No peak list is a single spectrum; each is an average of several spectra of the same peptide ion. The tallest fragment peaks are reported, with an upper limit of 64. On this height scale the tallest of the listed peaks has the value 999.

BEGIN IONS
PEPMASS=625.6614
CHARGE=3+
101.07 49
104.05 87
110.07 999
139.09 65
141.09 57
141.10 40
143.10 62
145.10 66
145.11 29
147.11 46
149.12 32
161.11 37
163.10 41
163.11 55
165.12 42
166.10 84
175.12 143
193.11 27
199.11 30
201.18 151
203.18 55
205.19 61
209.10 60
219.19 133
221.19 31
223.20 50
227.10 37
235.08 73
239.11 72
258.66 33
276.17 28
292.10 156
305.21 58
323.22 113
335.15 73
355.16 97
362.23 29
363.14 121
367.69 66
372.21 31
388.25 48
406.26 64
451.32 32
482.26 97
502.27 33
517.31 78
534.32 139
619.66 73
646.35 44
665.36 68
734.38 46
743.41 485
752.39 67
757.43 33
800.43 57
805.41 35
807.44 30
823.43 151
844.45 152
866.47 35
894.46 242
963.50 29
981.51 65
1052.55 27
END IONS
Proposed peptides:
  (itraq8)-TQMSAAHTPEQITR: 99%
Modifications: an iTRAQ 8-plex tag on the N-terminus; Formula: C71[13C]7H131N24[15N]O26S; Bond coverage: 12 of 13; Species: Escherichia coli
Matched peaks:
- imm(Q), 101.07
- imm(M), 104.05
- imm(H), 110.07
- y1, 175.12
- internal TP, 199.11
- internal AH, 209.10
- internal PE, 227.10
- internal HT, 239.11
- y2, 276.17
- whole tag, 305.21
- internal PEQ, 355.16
- y6++, 372.21
- b1, 406.26
- y8-H2O++, 482.26
- y4, 517.31
- b2, 534.32
- precursor-H2O+++, 619.66
- y5, 646.35
- b3, 665.36
- b4-H2O, 734.38
- y6, 743.41
- b4, 752.39
- b5-H2O, 805.41
- b5, 823.43
- y7, 844.45
- a6, 866.47
- b6, 894.46
- y8-H2O, 963.50
- y8, 981.51
- y9, 1052.55

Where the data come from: Source species: Escherichia coli. Ion dissociation was performed by HCD.